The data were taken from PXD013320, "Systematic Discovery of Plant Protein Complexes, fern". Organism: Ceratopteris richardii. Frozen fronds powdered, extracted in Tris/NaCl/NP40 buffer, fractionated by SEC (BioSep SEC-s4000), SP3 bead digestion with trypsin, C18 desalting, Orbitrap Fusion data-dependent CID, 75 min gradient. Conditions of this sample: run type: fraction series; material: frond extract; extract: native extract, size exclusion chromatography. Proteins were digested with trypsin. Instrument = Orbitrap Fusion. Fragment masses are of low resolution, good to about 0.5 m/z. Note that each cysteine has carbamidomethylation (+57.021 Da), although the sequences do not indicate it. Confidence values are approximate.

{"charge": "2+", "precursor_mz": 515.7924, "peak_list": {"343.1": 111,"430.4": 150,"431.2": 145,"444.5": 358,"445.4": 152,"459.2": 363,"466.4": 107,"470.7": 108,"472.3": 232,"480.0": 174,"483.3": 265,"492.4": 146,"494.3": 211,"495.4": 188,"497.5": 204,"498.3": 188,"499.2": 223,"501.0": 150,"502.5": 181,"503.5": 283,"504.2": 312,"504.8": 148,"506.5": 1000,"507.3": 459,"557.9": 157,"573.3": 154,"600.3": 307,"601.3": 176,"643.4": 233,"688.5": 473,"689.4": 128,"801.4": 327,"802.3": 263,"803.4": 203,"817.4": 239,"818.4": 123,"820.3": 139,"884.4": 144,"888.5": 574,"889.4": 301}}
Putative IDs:
  AAAESEVLLK 99%
Modifications: none; Elemental formula: C45H79N11O16; Calculated monoisotopic mass: 1029.5706 Da; Bond coverage: 5 of 9; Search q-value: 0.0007; Taxon: Ceratopteris richardii; Observed mass: 1029.570 Da
What each peak is: 343.1 = b4 | 444.5 = y8++ | 472.3 = y4 | 506.5 = precursor-H2O++ | 688.5 = y6 | 689.4 = y6 M+1 | 817.4 = y7 | 818.4 = y7 M+1 | 884.4 = b9 | 888.5 = y8 | 889.4 = y8 M+1